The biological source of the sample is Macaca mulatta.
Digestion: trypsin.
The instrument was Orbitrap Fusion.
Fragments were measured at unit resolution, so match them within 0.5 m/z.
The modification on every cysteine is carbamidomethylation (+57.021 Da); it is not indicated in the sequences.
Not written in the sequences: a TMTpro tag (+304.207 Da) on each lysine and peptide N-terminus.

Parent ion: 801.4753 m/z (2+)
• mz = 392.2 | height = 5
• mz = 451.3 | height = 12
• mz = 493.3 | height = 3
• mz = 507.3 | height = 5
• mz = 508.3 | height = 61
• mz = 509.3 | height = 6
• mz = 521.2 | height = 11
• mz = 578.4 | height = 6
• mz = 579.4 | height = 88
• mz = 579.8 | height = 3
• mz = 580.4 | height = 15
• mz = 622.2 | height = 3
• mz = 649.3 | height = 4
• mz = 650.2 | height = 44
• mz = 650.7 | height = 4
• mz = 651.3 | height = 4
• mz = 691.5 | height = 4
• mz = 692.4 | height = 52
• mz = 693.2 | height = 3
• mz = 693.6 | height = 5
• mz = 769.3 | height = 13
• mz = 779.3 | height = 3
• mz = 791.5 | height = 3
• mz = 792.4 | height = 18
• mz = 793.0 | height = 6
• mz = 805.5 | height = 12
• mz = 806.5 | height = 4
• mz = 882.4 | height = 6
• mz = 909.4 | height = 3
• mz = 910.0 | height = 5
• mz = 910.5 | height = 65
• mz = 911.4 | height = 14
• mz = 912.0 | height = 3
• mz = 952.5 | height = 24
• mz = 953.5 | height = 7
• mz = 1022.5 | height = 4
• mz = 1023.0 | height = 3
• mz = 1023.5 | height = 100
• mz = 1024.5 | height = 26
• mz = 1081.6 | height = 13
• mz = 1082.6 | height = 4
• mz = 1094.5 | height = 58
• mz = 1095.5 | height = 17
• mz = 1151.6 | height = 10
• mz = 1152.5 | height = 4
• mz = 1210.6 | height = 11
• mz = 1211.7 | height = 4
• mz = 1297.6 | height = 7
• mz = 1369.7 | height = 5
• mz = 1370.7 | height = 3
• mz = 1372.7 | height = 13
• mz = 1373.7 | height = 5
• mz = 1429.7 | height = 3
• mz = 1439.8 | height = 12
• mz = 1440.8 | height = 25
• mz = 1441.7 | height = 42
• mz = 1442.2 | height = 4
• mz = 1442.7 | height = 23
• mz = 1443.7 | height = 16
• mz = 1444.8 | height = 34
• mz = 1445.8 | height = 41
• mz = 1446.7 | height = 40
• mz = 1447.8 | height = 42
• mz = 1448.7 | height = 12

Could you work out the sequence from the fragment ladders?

The precursor ion at m/z 801.4753 carries charge 2+, so its neutral mass is 1600.936 Da.

y ions: C-terminus first, starting mass water plus a proton (19.018):
y1 451.3: +432.3 = K(+304.21)
y2 508.3: +57.0 = G
y3 579.4: +71.1 = A
y4 692.4: +113.0 = L/I
y5 805.5: +113.1 = L/I
y6 952.5: +147.0 = F
y7 1081.6: +129.1 = E
y8 1210.6: +129.0 = E
From the last y ion to the whole peptide (MH+): 391.3 = S with the terminal +304.21

Reading the b ions from the N-terminus, with a proton (1.007) as the start:
b1 392.2: +391.2 = S with the terminal +304.21
b2 521.2: +129.0 = E
b3 650.2: +129.0 = E
b5 910.5: +260.3 = a gap, perhaps E + M, or F + L/I, or L/I + M(+15.99), or P + Y
b6 1023.5: +113.0 = L/I
b7 1094.5: +71.0 = A
b8 1151.6: +57.1 = G
Spacing between the final b ion and MH+ minus water: 432.3 = K(+304.21)

Match = SEEFLIAGK, mass (calc.) = 1600.932 Da. Telling L from I takes more than these masses.

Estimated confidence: high, 99%
Annotated peaks:
m/z 451.3: y1
m/z 508.3: y2
m/z 579.4: y3
m/z 692.4: y4
m/z 805.5: y5
m/z 952.5: y6
m/z 1081.6: y7
m/z 1210.6: y8
m/z 392.2: b1
m/z 521.2: b2
m/z 650.2: b3
m/z 910.5: b5
m/z 1023.5: b6
m/z 1094.5: b7
m/z 1151.6: b8
m/z 779.3: b4-H2O
m/z 493.3: a2
m/z 622.2: a3
m/z 769.3: a4
m/z 882.4: a5
m/z 792.4: precursor-H2O++
m/z 509.3: y2 iso1
m/z 806.5: y5 iso1
m/z 911.4: b5 iso1
m/z 953.5: y6 iso1
m/z 1024.5: b6 iso1
m/z 1082.6: y7 iso1
m/z 1095.5: b7 iso1
m/z 1152.5: b8 iso1
m/z 1211.7: y8 iso1